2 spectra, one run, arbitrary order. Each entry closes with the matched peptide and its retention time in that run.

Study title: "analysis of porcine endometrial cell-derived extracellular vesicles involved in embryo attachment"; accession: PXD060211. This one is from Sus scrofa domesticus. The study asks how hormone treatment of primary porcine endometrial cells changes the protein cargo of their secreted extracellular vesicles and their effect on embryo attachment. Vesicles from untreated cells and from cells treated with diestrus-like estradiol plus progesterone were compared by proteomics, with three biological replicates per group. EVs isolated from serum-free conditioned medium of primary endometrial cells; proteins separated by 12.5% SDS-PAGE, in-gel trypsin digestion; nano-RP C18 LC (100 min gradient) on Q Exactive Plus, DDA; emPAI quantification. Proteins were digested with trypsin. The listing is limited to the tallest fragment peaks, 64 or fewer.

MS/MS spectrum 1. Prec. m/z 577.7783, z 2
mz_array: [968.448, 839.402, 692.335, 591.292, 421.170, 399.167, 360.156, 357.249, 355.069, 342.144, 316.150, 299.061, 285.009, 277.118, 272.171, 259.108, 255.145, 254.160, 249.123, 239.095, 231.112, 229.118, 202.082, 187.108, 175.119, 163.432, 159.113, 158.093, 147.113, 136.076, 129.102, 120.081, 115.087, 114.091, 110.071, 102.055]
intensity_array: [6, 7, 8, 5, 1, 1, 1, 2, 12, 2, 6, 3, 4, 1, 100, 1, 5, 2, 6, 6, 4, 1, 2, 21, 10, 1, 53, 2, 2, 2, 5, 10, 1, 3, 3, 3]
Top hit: SVEFTGFDPR (firm)
Assigned peaks:
y1: 175.119
y2: 272.171
y5: 591.292
y6: 692.335
y7: 839.402
y8: 968.448
b2: 187.108
b3: 316.150
y1-NH3: 158.093
y2-H2O: 254.160
y2-NH3: 255.145
a2: 159.113
internal VE: 229.118
internal FT-H2O: 231.112
internal FT: 249.123
internal EF-H2O: 259.108
internal EF: 277.118
internal FDP: 360.156
internal TGFD: 421.170
immonium E: 102.055
immonium F: 120.081
tR = 56.8 min

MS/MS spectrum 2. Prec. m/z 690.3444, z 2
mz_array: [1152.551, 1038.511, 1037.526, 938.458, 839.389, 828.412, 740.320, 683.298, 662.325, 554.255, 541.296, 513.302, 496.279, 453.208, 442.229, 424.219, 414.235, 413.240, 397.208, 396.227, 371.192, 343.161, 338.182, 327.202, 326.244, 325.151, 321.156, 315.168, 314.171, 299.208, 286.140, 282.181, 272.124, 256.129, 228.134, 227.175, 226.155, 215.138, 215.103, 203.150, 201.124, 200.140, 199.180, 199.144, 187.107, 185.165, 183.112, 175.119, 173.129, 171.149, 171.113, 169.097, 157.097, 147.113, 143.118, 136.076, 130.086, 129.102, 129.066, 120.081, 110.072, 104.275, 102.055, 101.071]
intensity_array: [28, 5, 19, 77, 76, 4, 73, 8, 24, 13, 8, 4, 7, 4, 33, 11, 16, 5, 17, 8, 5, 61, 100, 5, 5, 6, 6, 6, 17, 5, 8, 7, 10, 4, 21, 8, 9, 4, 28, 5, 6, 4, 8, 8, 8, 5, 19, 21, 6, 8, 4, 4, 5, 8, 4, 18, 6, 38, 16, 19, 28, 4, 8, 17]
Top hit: GAVDVVVGETDYR (firm)
Assigned peaks:
y1: 175.119
y2: 338.182
y3: 453.208
y4: 554.255
y5: 683.298
y6: 740.320
y7: 839.389
y8: 938.458
y9: 1037.526
y10: 1152.551
b2: 129.066
b3: 228.134
b4: 343.161
b5: 442.229
b6: 541.296
y2-NH3: 321.156
b4-H2O: 325.151
b5-H2O: 424.219
a2: 101.071
a3: 200.140
a4: 315.168
a5: 414.235
a6: 513.302
internal VG-CO: 129.102
internal AV-CO: 143.118
internal VG: 157.097
internal AV: 171.113
internal VV-CO: 171.149
internal VD-CO: 187.107
internal VV: 199.144
internal VD: 215.103
internal AVD: 286.140
internal VDV: 314.171
internal VDVV: 413.240
immonium E: 102.055
immonium Y: 136.076
tR = 53.1 min